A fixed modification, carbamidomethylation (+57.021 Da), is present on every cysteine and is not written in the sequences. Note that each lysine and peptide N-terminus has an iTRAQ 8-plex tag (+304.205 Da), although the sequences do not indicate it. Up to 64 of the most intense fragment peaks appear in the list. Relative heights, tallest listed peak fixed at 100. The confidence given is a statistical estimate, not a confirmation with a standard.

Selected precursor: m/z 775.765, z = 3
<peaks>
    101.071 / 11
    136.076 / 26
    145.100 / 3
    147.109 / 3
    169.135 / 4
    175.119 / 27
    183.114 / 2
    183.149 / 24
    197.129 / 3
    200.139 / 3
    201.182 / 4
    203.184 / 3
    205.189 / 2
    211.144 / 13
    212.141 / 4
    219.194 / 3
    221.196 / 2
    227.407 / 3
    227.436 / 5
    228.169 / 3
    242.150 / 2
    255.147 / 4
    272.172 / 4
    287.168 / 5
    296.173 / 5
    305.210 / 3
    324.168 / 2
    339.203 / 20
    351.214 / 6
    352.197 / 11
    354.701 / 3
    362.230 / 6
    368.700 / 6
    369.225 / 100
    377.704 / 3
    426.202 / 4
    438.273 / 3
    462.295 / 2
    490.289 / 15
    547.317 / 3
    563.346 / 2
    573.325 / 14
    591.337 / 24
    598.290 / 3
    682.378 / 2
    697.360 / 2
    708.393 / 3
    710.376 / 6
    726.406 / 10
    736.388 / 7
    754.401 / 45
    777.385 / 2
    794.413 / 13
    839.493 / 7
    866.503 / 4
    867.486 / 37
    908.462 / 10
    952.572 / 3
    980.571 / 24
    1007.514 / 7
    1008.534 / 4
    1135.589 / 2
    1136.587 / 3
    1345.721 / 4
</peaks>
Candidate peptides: {"GQTYILPIQVNPVNDPPR": "secure"}
Share of listed intensity explained: 85%; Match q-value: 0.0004; Order not fixed by the main ion series: P7-I8, N14-D15
Interpreted peaks:
101.071: immonium Q
136.076: immonium Y
169.135: internal-PV-28
175.119: y1
183.149: internal-LP-28
197.129: internal-PV
211.144: internal-LP
242.150: internal-IQ
255.147: y2-17
272.172: y2
305.210: tag ion
339.203: internal-PIQ
351.214: y3-18
352.197: y3-17
362.230: b1
369.225: y3
438.273: internal-PIQV
462.295: a2
490.289: b2
563.346: a3
573.325: b3-18
591.337: b3
598.290: y5
697.360: y6
726.406: a4
736.388: b4-18
754.401: b4
777.385: y7-17
794.413: y7
839.493: a5
867.486: b5
908.462: y8
952.572: a6
980.571: b6
1007.514: y9
1135.589: y10
1136.587: y10+i
1345.721: y12

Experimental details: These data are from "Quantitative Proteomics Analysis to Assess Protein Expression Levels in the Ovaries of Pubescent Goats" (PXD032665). The biological source of the sample is Capra hircus. The sample: strain: Anhui white goat; material: ovary; itraq mix: prepubertal and pubertal ovaries. Digest: trypsin. The mass spectrometer was Q Exactive HF.